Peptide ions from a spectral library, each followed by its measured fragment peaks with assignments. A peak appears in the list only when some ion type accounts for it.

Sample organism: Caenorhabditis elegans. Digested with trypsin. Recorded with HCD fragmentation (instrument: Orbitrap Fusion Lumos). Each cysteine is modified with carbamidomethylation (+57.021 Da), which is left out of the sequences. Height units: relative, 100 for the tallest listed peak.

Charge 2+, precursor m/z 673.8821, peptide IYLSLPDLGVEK
129.103 7 y1-H2O
136.076 34 immonium Y
147.113 8 y1
173.129 8 int LS-CO
201.124 11 int LS
213.088 5 int PD
249.161 99 a2
258.148 5 y2-H2O
276.158 7 y2
277.156 77 b2
326.173 6 int LPD
346.179 11 int YLS-H2O
364.189 5 int YLS
379.209 6 y7²⁺
432.247 13 y4
459.262 14 b4-H2O
545.332 26 y5
757.412 100 y7
870.494 15 y8
957.528 56 y9
1070.610 41 y10
1071.615 51 b10
1233.690 8 y11
Confidence: 99%

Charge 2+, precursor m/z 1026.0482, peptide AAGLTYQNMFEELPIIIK
136.076 8 immonium Y
143.118 5 int GL-CO
147.114 9 y1
171.114 5 int GL
183.150 12 int LP-CO
200.104 33 b3
211.145 26 int LP
243.111 5 int QN
254.150 8 int GLT-H2O
259.094 5 int EE
260.198 20 y2
272.161 13 int GLT
285.193 19 a4
292.131 13 int YQ
313.190 10 b4
324.230 31 int LPI
343.198 5 int AGLT
373.283 21 y3
396.226 13 b5-H2O
414.236 12 b5
437.315 14 int LPII
486.371 5 y4
519.249 7 int FEEL
559.294 9 b6-H2O
577.300 5 b6
583.421 100 y5
696.508 16 y6
729.389 5 y12-NH3²⁺
825.543 11 y7
950.453 5 b9
954.589 16 y8
1101.658 29 y9
1232.698 17 y10
1346.744 19 y11
1347.742 24 y11 iso1
1457.767 10 y12-NH3
1458.779 11 y12-NH3 iso1
1474.803 13 y12
1475.803 20 y12 iso1
1637.875 8 y13
Confidence: 99%

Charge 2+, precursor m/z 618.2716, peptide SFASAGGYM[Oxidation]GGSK
136.076 12 immonium Y
147.114 16 y1
207.114 100 a2
235.109 68 b2
495.228 18 y5
708.335 22 y8-CH4SO
772.332 35 y8
843.378 28 y9
930.412 41 y10
937.443 23 y11-CH4SO
1001.448 26 y11
Confidence: 99%

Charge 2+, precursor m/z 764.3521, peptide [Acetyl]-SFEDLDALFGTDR
120.081 34 immonium F
175.119 25 y1
229.119 6 int DL
245.077 5 int ED
249.125 7 a2
259.108 48 b2-H2O
277.119 40 b2
290.147 7 y2
300.156 4 int LDA
344.147 5 int DLD
374.135 8 int FED-H2O
391.196 9 y3
392.147 59 int FED
406.161 16 b3
430.203 4 y4-H2O
448.217 64 y4
503.180 17 b4-H2O
521.190 34 b4
578.260 8 y5-NH3
595.286 79 y5
634.277 20 b5
708.371 48 y6
731.297 6 b6-H2O
749.299 9 b6
761.403 4 y7-H2O
779.408 72 y7
820.340 11 b7
894.434 100 y8
1007.519 36 y9
1104.541 8 y10-H2O
1122.546 70 y10
1233.573 7 y11-H2O
1251.586 21 y11
Confidence: 99%

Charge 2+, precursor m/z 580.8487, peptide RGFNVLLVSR
120.081 4 immonium F
157.108 4 y1-H2O
158.093 3 y1-NH3
175.119 21 y1
187.108 3 int VS
245.125 10 y2-NH3
262.150 2 y2
344.197 8 b6²⁺
361.220 3 y3
400.742 4 b7²⁺
458.215 2 b4-NH3
474.307 3 y4
475.243 3 b4
546.318 3 a5
571.844 23 parent-H2O²⁺
572.338 100 parent-NH3²⁺
574.313 9 b5
587.387 5 y5
659.396 2 a6
670.372 3 b6-NH3
686.455 4 y6
687.396 14 b6
772.484 4 a7
783.463 5 b7-NH3
800.482 24 b7
871.554 7 a8
899.547 12 b8
947.567 5 y8
958.583 7 a9
969.547 5 b9-NH3
986.576 14 b9
1004.588 23 y9
Confidence: 99%